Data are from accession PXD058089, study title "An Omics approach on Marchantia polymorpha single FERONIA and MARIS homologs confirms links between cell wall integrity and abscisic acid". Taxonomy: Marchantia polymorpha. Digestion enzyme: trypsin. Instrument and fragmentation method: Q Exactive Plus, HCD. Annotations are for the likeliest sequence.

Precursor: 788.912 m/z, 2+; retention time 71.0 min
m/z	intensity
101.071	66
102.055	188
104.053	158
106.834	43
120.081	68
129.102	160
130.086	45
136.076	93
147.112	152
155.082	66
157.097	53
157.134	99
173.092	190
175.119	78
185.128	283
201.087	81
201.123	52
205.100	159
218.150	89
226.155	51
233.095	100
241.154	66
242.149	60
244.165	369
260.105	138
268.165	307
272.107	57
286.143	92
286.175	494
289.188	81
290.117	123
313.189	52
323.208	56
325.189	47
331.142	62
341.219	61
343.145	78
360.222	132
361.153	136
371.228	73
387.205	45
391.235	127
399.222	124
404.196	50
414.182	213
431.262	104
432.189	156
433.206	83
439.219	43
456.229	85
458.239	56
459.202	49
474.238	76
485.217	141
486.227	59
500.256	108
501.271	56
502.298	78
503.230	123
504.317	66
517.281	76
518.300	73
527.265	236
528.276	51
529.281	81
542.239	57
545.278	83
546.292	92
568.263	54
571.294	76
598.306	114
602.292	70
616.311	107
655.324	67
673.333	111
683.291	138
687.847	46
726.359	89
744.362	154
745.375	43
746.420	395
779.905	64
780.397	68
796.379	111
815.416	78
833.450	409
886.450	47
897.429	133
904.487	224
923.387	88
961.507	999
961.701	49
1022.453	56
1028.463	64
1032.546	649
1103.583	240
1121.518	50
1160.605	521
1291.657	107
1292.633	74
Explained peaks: 104.053 is imm. M | 120.081 is imm. F | 129.102 is y1-H2O | 130.086 is y1-NH3 | 147.112 is y1 | 155.082 is int AT-H2O | 157.134 is a2 | 173.092 is int AT | 185.128 is b2 | 201.123 is y2-NH3 | 205.100 is int TM-CO | 218.150 is y2 | 233.095 is int TM | 260.105 is int MGA | 268.165 is b3-H2O | 272.107 is int TMG-H2O | 286.175 is b3 | 289.188 is y3 | 290.117 is int TMG | 331.142 is int MGAA | 360.222 is y4 | 361.153 is int ATMG | 387.205 is int PFAA | 431.262 is y5 | 456.229 is b5-H2O | 458.239 is int PFAAA | 474.238 is b5 | 502.298 is y6 | 517.281 is a6 | 527.265 is b6-H2O | 545.278 is b6 | 598.306 is b7-H2O | 616.311 is b7 | 655.324 is b8-H2O | 673.333 is b8 | 687.847 is y16-H2O 2+ | 726.359 is b9-H2O | 744.362 is b9 | 746.420 is y8 | 779.905 is prec-H2O 2+ | 780.397 is prec-NH3 2+ | 833.450 is y9 | 904.487 is y10 | 961.507 is y11 | 1032.546 is y12 | 1103.583 is y13 | 1160.605 is y14 | 1291.657 is y15
Proposed sequence: IATMGAAGASPFAAAAAK (prob. 99%)
Modifications: none
Formula: C69H113N19O21S
Calculated monoisotopic mass: 1575.8079 Da
Matched intensity: 65%
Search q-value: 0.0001
Precursor neutral mass: 1575.809 Da